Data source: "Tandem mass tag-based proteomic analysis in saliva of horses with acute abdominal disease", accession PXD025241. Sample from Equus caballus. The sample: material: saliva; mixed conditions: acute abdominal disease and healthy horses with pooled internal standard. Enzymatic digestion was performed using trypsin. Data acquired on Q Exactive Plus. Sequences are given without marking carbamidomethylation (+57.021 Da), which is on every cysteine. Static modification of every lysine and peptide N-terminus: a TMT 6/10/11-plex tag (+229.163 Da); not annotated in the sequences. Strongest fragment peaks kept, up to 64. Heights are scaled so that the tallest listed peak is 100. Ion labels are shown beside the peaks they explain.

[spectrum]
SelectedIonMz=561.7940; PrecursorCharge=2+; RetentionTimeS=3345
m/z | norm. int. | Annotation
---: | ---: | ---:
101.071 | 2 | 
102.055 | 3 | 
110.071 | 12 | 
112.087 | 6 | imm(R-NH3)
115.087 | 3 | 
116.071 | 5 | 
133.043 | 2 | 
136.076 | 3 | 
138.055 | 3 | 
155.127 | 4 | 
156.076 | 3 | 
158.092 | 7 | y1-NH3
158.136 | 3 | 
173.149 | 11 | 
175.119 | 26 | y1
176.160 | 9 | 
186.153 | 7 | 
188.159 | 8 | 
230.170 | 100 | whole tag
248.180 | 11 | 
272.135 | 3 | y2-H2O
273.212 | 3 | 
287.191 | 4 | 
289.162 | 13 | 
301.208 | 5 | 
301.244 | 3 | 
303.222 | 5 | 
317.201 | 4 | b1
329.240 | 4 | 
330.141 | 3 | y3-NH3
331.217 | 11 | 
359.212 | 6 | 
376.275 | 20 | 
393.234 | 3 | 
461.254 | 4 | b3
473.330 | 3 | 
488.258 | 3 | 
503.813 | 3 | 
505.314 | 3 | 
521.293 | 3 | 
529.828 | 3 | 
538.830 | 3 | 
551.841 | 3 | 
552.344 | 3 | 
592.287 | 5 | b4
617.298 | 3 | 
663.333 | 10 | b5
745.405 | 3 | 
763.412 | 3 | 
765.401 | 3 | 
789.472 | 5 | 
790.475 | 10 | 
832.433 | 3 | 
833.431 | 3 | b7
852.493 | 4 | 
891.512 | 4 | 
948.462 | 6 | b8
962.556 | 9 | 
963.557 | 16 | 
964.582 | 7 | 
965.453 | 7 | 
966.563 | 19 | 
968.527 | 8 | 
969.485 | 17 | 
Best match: SGSMAIGDR - likely
Precursor neutral mass: 1121.573 Da